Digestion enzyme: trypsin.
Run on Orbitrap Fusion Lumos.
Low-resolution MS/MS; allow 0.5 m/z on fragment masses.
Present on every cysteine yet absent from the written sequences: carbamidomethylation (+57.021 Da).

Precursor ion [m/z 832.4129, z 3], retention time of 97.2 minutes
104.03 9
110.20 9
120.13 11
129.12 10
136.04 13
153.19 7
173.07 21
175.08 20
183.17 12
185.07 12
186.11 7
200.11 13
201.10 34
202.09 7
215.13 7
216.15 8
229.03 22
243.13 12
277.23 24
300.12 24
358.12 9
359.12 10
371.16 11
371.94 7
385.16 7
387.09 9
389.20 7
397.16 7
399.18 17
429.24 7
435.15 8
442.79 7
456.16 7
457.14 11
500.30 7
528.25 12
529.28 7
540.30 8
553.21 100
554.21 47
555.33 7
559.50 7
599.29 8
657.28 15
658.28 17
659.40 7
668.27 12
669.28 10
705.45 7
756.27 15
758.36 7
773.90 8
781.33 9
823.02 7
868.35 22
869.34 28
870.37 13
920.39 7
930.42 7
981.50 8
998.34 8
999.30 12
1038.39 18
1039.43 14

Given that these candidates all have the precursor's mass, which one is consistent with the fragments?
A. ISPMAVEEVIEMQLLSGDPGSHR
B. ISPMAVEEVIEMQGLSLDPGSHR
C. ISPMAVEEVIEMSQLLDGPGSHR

B.

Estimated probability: 0.99
Annotated peaks: y5 at 553.21, y5 iso1 at 554.21, b2 at 201.10, y5++ at 277.23, y8 at 868.35, a2 at 173.07, y1 at 175.08, y10 at 1038.39, y3 at 399.18, y10 iso1 at 1039.43, y3++ at 200.11, y6 at 668.27, b2-H2O at 183.17, y7 at 781.33, immonium M at 104.03, b6 at 599.29, y18++ at 998.34, y9 at 981.50, y4 at 456.16, b4 at 429.24, b5 at 500.30